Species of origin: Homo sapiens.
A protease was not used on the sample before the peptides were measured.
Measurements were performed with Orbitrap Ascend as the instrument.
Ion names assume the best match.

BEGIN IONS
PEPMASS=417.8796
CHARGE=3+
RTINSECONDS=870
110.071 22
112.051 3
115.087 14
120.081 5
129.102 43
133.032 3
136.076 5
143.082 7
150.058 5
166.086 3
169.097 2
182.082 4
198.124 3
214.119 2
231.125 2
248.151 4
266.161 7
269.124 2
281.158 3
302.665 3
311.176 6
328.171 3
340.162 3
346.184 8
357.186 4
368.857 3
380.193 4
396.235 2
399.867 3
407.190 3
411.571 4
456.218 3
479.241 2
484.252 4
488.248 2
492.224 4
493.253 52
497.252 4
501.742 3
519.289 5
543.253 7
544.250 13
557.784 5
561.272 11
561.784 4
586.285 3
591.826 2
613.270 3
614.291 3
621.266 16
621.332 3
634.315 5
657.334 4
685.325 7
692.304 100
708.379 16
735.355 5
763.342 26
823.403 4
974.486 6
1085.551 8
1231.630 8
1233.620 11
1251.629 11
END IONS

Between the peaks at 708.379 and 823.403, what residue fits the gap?
Between the peaks lies a gap of 115.024, matching aspartate (D), for which the residue mass is 115.027.

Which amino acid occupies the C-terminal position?
Phenylalanine, i.e. F.

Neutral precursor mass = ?
That works out to 1250.617 Da: (m/z − 1.00728) × 3.

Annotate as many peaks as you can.
y1 +F	166.086
y4 +GNR	493.253
y5^2+ +K	311.176
y6 +S	708.379
y7 +D	823.403
y9^2+ +KY	557.784
b2 +HK	266.161
b4 +YD	544.250
b6^2+ +SK	380.193
y5-NH3^2+	302.665
y6-NH3^2+	346.184
b2-H2O	248.151
b5-H2O	613.270
precursor	1251.629
internal GNR	328.171
internal KYD	407.190
imm(H)	110.071
imm(F)	120.081
imm(Y)	136.076

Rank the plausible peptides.
HKYDSKGNRF
Match confidence: almost certain
Other candidates: nothing close

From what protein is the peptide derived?
Golgi-specific brefeldin A-resistance guanine nucleotide exchange factor 1 (GBF1, Q92538), residues 1441 to 1450.

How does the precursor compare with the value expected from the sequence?
The error is +1.1 ppm, given a calculated m/z of 417.8791.

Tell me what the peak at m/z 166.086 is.
The peak at m/z 166.086 is assigned to y1, which represents the last residue (F), charge 1+.

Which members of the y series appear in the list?
y1, y4, y5, y6, y7 and y9.